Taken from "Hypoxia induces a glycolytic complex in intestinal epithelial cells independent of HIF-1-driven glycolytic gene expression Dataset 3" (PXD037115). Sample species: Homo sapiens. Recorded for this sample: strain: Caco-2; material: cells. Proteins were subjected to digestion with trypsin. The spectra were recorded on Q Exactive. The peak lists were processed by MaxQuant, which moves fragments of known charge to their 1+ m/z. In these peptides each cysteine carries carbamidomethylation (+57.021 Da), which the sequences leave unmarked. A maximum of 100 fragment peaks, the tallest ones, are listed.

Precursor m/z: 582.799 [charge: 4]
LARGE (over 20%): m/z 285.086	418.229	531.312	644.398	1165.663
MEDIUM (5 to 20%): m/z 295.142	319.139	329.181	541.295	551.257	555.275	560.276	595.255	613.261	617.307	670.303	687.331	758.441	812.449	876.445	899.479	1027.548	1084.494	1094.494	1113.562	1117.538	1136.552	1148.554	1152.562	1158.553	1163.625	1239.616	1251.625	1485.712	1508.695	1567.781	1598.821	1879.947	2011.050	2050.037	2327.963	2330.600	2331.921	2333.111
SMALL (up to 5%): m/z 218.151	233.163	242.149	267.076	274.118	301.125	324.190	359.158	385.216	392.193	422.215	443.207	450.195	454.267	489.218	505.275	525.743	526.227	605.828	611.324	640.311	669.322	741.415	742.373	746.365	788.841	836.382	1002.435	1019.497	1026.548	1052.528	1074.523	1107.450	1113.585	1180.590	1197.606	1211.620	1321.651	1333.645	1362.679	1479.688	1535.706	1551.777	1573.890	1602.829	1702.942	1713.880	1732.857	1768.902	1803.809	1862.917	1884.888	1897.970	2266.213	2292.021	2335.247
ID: NGFIQSLKDDPS(-h2o)QSANLLAEAK
Conf.: very weak, 30%
Alternatives: NGFIQSLKDDPSQS(-h2o)ANLLAEAK, very weak, 5%
The peaks do not settle the modification site.
Observed mass: 2327.167 Da
Labelled peaks (first sequence): 218.151 is y_2 | 301.125 is b_3-H2O | 319.139 is b_3 | 329.181 is y_3-H2O | 359.158 is internal KDD | 418.229 is y_4 | 531.312 is y_5 | 551.257 is b_10-NH3++ | 560.276 is b_5 | 605.828 is y_12++ | 644.398 is y_6 | 741.415 is y_7-NH3 | 758.441 is y_7 | 812.449 is y_8-NH3 | 876.445 is y_17-NH3++ | 899.479 is y_9-NH3 | 1026.548 is y_10-H2O | 1027.548 is y_10-NH3 | 1113.585 is y_11 | 1197.606 is b_11-H2O | 1551.777 is y_15-NH3 | 1768.902 is y_17 | 1879.947 is y_18-NH3